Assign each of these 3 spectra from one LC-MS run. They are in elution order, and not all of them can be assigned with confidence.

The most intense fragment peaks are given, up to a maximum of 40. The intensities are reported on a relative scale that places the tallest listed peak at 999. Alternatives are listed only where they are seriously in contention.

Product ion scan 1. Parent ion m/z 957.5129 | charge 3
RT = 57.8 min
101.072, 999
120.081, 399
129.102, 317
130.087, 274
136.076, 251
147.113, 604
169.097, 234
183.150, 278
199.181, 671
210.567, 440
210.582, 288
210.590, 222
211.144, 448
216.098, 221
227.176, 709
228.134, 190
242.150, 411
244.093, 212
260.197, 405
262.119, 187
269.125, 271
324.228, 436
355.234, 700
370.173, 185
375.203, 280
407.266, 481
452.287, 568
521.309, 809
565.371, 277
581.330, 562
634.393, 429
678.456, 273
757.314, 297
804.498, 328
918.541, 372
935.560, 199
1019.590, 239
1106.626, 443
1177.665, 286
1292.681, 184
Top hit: ILQPLLQEPGNTGSQDASTNGLINFIK with an M+2 precursor
Confidence: 0.98
Modifications: none; Theoretical neutral mass: 2867.5029 Da; Cleavages seen: 17 of 26
What each peak is:
immonium Q: 101.072
y4: 521.309
b2: 227.176
b3: 355.234
a2: 199.181
y1: 147.113
b4: 452.287
int PLLQE: 581.330
y3: 407.266
int PL: 211.144
y10: 1106.626
int PLL: 324.228
y5: 634.393
int LQ: 242.150
y2: 260.197
immonium F: 120.081
y8: 918.541
y7: 804.498
y1-H2O: 129.102
y11: 1177.665
int INF: 375.203
int PL-CO: 183.150
b5: 565.371
y1-NH3: 130.087
b6: 678.456
int PGN: 269.125
y9: 1019.590
int NT: 216.098
int QD: 244.093
b8: 935.560
int IN: 228.134
int NF: 262.119
int PGNT: 370.173
y12: 1292.681

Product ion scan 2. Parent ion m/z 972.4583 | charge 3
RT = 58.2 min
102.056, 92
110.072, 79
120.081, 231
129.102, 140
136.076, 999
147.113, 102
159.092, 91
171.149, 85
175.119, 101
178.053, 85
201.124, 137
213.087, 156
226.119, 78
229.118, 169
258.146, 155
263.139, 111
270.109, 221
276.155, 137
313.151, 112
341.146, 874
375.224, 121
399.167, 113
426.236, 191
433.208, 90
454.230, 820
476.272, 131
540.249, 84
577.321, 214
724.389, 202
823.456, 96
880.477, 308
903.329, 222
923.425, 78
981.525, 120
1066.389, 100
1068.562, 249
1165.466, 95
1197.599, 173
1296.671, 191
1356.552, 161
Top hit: DPGAIPWDASGC[+57.0215]EYVVESTGVFTTVEK with an M+1 precursor
Confidence: 0.99
Modifications: carbamidomethylation on C12; Theoretical neutral mass: 2913.3379 Da; Cleavages seen: 18 of 26
What each peak is:
immonium Y: 136.076
b4: 341.146
b5: 454.230
y8: 880.477
y10: 1068.562
immonium F: 120.081
b3: 270.109
y5: 577.321
y6: 724.389
a5: 426.236
y12: 1296.671
y11: 1197.599
int VE: 229.118
b13: 1356.552
b2: 213.087
y2-H2O: 258.146
y1-H2O: 129.102
y2: 276.155
int TV: 201.124
y4: 476.272
y3: 375.224
y9: 981.525
int PWD: 399.167
a4: 313.151
int YV: 263.139
y1: 147.113
y7: 823.456
immonium E: 102.056
immonium W: 159.092
b9: 923.425
int PGA: 226.119

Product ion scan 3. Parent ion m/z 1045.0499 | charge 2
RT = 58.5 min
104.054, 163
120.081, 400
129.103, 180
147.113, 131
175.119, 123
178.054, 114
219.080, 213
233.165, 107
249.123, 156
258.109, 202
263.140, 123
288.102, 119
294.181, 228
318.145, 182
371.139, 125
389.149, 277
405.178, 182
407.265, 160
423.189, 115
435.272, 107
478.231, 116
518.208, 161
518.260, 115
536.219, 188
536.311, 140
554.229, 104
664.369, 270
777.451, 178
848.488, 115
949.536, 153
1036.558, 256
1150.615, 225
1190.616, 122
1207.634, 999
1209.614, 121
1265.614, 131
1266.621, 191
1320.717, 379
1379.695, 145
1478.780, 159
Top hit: GINN[+0.9840]LVVIGGDGSLTGADLFR
Confidence: 0.20
Could also be: GIN[+0.9840]NLVVIGGDGSLTGADLFR, probability 0.15; EQMLALVEQMKQRLEDK, probability 0.10
What each peak is, taking the likeliest candidate:
immonium F: 120.081
y10: 1036.558
y13 M+1: 1266.621
y13: 1265.614
y1: 175.119
y3: 435.272

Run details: Biological source: Macrostomum lignano. Experimental condition: strain: DV1; material: tail tissue; extract: deglycosylated. Digestion: trypsin. Recorded with HCD fragmentation (instrument: Q Exactive).